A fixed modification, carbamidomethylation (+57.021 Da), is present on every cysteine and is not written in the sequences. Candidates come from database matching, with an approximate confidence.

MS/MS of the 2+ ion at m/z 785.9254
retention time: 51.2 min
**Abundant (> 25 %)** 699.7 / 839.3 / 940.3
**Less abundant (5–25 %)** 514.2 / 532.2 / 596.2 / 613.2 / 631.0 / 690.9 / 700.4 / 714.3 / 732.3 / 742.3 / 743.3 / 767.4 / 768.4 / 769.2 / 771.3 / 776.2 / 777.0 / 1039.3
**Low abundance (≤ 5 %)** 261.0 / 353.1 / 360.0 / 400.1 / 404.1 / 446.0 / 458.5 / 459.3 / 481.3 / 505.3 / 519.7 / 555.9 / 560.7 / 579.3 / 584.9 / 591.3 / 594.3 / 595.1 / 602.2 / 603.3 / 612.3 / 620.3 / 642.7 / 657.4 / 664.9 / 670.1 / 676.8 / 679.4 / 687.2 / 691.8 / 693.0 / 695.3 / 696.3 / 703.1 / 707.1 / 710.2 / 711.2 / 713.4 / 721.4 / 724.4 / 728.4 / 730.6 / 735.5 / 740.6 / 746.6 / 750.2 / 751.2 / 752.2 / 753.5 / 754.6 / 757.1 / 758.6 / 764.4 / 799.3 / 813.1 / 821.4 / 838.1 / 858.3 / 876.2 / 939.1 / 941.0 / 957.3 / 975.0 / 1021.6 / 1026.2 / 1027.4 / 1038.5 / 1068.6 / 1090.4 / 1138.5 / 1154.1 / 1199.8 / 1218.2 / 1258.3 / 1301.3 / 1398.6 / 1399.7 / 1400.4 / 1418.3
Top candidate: TAPYVVTGSVDQTVK[Label:13C(6)]
Conf.: confident
Alternative assignments: none close
Modifications: a heavy SILAC label on K15
Calculated mass: 1569.8346 Da
Error: +1.1 ppm
Share of listed intensity explained: 55%
Cleavages seen: 8 of 14
Organism: Mus musculus
Precursor neutral mass: 1569.836 Da
Order not fixed by the main ion series: T1-A2, P3-Y4, G8-S9, Q12-K15
Peaks accounted for: 481.3 y4; 596.2 y5; 695.3 y6; 839.3 y8; 940.3 y9; 1039.3 y10; 1138.5 y11; 699.7 y13++; 532.2 b5; 631.0 b6; 732.3 b7; 1090.4 b11; 821.4 y8-H2O; 1021.6 y10-H2O; 690.9 y13-H2O++; 514.2 b5-H2O; 613.2 b6-H2O; 714.3 b7-H2O; 771.3 b8-H2O; 858.3 b9-H2O; 957.3 b10-H2O; 777.0 p-H2O++

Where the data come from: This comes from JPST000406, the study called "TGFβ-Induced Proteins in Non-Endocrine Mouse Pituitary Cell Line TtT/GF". Species: Mus musculus. Conditions of this sample: strain: TtT/GF; material: cultured cells; silac mix: vehicle (light) and TGFβ (heavy); fraction: fraction 9. Proteolysis was carried out with trypsin. The experiment used LTQ Orbitrap as its mass spectrometer. Fragment tolerance: 0.5 m/z.